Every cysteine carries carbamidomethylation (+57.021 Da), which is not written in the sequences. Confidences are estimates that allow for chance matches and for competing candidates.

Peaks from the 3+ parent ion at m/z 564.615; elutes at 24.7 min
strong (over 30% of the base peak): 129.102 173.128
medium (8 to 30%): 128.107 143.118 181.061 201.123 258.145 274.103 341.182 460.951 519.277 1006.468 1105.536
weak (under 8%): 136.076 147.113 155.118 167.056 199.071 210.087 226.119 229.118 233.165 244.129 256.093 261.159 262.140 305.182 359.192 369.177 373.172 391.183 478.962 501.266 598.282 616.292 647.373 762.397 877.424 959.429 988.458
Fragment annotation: 147.11 is y1; 262.14 is y2; 391.18 is y3; 519.28 is y4; 647.37 is y5; 762.40 is y6; 877.42 is y7; 1006.47 is y8; 1105.54 is y9; 201.12 is b2; 129.10 is y1-H2O; 244.13 is y2-H2O; 373.17 is y3-H2O; 501.27 is y4-H2O; 988.46 is y8-H2O; 173.13 is a2; 229.12 is VE internal; 256.09 is ESG-H2O internal; 258.15 is KE internal; 274.10 is ESG internal
Best hit: TVESGIVEDDKKEDK
Confidence in the match: very high, 99%
PTMs: none
Molecular formula: C70H118N18O30
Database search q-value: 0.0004
Protein match: Ran-specific GTPase-activating protein 2 (YRB2, P40517)
Protein positions: 83-97
Taxon: Saccharomyces cerevisiae

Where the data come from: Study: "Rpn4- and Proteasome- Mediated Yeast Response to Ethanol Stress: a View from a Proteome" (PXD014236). Source species: Saccharomyces cerevisiae. Recorded for this sample: medium: YPD. Digestion protease: trypsin. Instrument = Q Exactive HF.